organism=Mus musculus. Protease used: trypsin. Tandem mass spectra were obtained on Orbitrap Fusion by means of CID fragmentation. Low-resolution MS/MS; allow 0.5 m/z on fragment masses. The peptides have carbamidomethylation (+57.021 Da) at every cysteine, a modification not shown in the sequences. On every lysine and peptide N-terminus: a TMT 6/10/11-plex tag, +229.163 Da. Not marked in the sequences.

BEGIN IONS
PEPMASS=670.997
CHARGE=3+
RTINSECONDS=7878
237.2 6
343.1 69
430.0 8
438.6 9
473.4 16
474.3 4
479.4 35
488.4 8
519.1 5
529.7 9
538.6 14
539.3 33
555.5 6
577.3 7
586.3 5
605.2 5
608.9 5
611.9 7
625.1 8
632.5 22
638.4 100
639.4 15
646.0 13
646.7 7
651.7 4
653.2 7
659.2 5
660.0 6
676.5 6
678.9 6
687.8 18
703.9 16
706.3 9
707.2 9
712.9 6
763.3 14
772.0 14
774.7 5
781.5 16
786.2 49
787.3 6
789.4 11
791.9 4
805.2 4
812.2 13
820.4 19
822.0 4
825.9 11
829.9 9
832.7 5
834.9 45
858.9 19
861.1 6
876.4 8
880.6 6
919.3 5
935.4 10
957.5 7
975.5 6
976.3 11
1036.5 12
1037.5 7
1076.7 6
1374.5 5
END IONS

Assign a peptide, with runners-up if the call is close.
SMEVLSVTDGGS(+79.97)PVPAR
Probability: 99%

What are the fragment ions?
343.1 = y3, 488.4 = b7++, 529.7 = b8-H2O++, 538.6 = b8++, 539.3 = y5, 577.3 = b3, 611.9 = y12++, 625.1 = b10++, 638.4 = prec-H3PO4+++, 653.2 = b11++, 687.8 = b12-H3PO4++, 706.3 = y6, 763.3 = y7, 786.2 = b14-H3PO4++, 789.4 = b5, 820.4 = y8, 825.9 = b14-H2O++, 834.9 = b14++, 876.4 = b6, 935.4 = y9, 957.5 = b7-H2O, 975.5 = b7, 1036.5 = y10, 1076.7 = b8

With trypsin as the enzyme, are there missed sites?
The peptide contains none.

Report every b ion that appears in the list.
b3, b5, b6, b7, b8, b10, b11 and b14.

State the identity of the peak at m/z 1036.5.
Peak at m/z 1036.5, assigned y10: the last 10 residues (TDGGSPVPAR), charge 1+.